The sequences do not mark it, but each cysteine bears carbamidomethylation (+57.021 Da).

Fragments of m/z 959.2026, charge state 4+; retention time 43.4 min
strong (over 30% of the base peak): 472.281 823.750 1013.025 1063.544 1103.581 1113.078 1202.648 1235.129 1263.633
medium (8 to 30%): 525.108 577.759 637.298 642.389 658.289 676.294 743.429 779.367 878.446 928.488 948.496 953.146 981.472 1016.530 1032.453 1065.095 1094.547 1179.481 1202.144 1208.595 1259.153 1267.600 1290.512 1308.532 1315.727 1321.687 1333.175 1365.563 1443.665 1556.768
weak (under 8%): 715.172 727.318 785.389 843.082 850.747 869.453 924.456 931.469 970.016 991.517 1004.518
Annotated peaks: y4+ 472.281 | y6+ +GI 642.389 | y7+ +T 743.429 | y9+ +SW 1016.530 | y10+ +S 1103.581 | y11+ +V 1202.648 | y12+ +I 1315.727 | y17++ 948.496 | y18++ +E 1013.025 | y19++ +T 1063.544 | y20++ +V 1113.078 | y22++ +PM[+15.9949] 1235.129 | y22+++ 823.750 | y23++ +G 1263.633 | y27+++ 981.472 | b6+ 676.294 | b11+ 1179.481 | b12+ +E 1308.532 | b13+ +G 1365.563 | y18-NH3++ 1004.518 | b6-H2O+ 658.289 | b12-H2O+ 1290.512
Proposed peptide: EMSKAESETGEEGPM[+15.9949]VTESDIQHIVSSWTGIPVEK
Conf.: good
Formula: C162H257N41O62S2; Monoisotopic mass: 3832.7659 Da; Intensity explained: 68%; Precursor neutral mass: 3832.781 Da; Stretches of unproven order: E1-E6, S7-E8, T9-E11, P14-M15, S19-H23, S27-W28, G30-I31, P32-K35

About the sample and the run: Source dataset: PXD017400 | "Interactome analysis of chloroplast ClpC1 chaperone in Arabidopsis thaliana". The specimen is from Arabidopsis thaliana. Sample details: material: rosette leaf, StrepTactin affinity eluate. The sample was digested using trypsin. MS used: Q Exactive.